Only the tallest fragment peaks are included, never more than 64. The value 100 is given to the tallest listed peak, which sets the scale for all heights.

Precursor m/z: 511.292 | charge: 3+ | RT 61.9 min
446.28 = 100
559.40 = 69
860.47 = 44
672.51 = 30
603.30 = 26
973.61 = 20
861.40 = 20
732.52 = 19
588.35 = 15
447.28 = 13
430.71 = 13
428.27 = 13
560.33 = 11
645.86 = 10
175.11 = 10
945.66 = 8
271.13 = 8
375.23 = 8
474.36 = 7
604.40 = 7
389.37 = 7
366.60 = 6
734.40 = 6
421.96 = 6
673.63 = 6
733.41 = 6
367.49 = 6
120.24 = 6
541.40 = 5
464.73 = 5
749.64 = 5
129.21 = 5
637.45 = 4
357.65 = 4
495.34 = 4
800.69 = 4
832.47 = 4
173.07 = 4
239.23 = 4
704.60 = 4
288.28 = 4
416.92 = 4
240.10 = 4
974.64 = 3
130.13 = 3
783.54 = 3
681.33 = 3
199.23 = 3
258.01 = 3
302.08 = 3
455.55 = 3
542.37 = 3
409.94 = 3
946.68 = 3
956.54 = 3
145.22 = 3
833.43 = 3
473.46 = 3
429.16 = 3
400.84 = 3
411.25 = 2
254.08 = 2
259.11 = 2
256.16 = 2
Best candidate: VRAFEEQLLGTLR
Assignment confidence: confident, 99%
Other possibilities: -
Theoretical neutral mass: 1530.8518 Da
Intensity explained: 72%
Bond coverage: 9 of 12
Source protein: ATP synthase subunit alpha (atpA, A9W2R3)
Residues: 461-473
Species: Methylorubrum extorquens
Peak annotations:
446.28 = 100 [y4]
559.40 = 69 [y5]
860.47 = 44 [b7]
672.51 = 30 [y6]
603.30 = 26 [b5 or y10++]
973.61 = 20 [b8]
861.40 = 20 [b7 13C]
732.52 = 19 [b6]
588.35 = 15 [?]
447.28 = 13 [y4 13C]
430.71 = 13 [b7++]
428.27 = 13 [y4-H2O]
560.33 = 11 [y5 13C]
645.86 = 10 [?]
175.11 = 10 [y1]
945.66 = 8 [?]
271.13 = 8 [?]
375.23 = 8 [?]
474.36 = 7 [b4]
604.40 = 7 [?]
389.37 = 7 [y3]
366.60 = 6 [?]
734.40 = 6 [?]
421.96 = 6 [?]
673.63 = 6 [y6 13C]
733.41 = 6 [b6 13C]
367.49 = 6 [?]
120.24 = 6 [?]
541.40 = 5 [y5-H2O]
464.73 = 5 [?]
749.64 = 5 [?]
129.21 = 5 [?]
637.45 = 4 [?]
357.65 = 4 [?]
495.34 = 4 [?]
800.69 = 4 [y7]
832.47 = 4 [?]
173.07 = 4 [?]
239.23 = 4 [b2-NH3]
704.60 = 4 [?]
288.28 = 4 [y2]
416.92 = 4 [?]
240.10 = 4 [?]
974.64 = 3 [b8 13C]
130.13 = 3 [?]
783.54 = 3 [y7-NH3]
681.33 = 3 [?]
199.23 = 3 [?]
258.01 = 3 [?]
302.08 = 3 [?]
455.55 = 3 [?]
542.37 = 3 [?]
409.94 = 3 [?]
946.68 = 3 [?]
956.54 = 3 [b8-NH3]
145.22 = 3 [?]
833.43 = 3 [?]
473.46 = 3 [?]
429.16 = 3 [y4-H2O 13C]
400.84 = 3 [y7++]
411.25 = 2 [?]
254.08 = 2 [?]
259.11 = 2 [?]
256.16 = 2 [b2]

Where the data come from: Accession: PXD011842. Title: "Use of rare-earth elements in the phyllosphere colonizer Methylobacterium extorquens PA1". Sample: Methylorubrum extorquens PA1. The study examines how rare-earth elements such as La3+ regulate methanol dehydrogenases and other proteins in the phyllosphere bacterium Methylobacterium extorquens PA1. Proteomes of bacteria recovered from Arabidopsis thaliana leaves (in planta) were compared with those of bacteria grown on plates, and La3+-regulated proteins were identified in defined media. Cells lysed in 8 M urea by sonication, reduced with TCEP, alkylated with iodoacetamide, trypsin-digested, C18-desalted; nanoLC on a 50 cm EASY-Spray C18 column, Orbitrap Fusion DDA top-speed with HCD and ion-trap MS2. Conditions of this sample: strain: PA1; material: bacterial cells. Cleaved with trypsin. MS instrument: Orbitrap Fusion | fragmentation: HCD. The fragment scans are low resolution (about ±0.5 m/z).